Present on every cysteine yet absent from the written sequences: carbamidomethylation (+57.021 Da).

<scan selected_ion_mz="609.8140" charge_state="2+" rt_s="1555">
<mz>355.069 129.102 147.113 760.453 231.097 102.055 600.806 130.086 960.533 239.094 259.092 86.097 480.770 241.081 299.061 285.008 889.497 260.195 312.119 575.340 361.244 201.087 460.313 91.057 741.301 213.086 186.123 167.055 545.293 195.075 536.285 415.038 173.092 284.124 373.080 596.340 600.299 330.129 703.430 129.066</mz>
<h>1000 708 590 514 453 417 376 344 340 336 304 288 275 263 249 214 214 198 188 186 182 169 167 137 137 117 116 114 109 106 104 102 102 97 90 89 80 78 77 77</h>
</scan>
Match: EEAEGKDVTLK (confidence 99%)
Modified residues: none
Formula: C51H87N13O21
Calculated mass: 1217.6139 Da
Share of listed intensity explained: 71%
Cleavages seen: 10 of 10
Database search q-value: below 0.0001
Observed mass: 1217.613 Da
Annotation: immonium L/I (86.097) | a1 (102.055) | y1-H2O (129.102) | y1-NH3 (130.086) | y1 (147.113) | internal-EA-CO (173.092) | internal-GK (186.123) | internal-EA (201.087) | a2 (231.097) | b2-H2O (241.081) | b2 (259.092) | y2 (260.195) | b3-H2O (312.119) | b3 (330.129) | y3 (361.244) | y4 (460.313) | y9++ (480.770) | y10-H2O++ (536.285) | y10++ (545.293) | y5 (575.340) | parent-H2O++ (600.806) | y6 (703.430) | b7-H2O (741.301) | y7 (760.453) | y8 (889.497) | y9 (960.533)

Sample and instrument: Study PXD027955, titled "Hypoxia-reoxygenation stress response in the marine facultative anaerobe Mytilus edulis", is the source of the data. Source organism: Mytilus edulis. Sample conditions: material: digestive gland mitochondria; extract: phosphoprotein enrichment; treatment: hypoxia-reoxygenation (10 min anoxia, 15 min reoxygenation). Proteins were subjected to digestion with trypsin. The instrument was Q Exactive.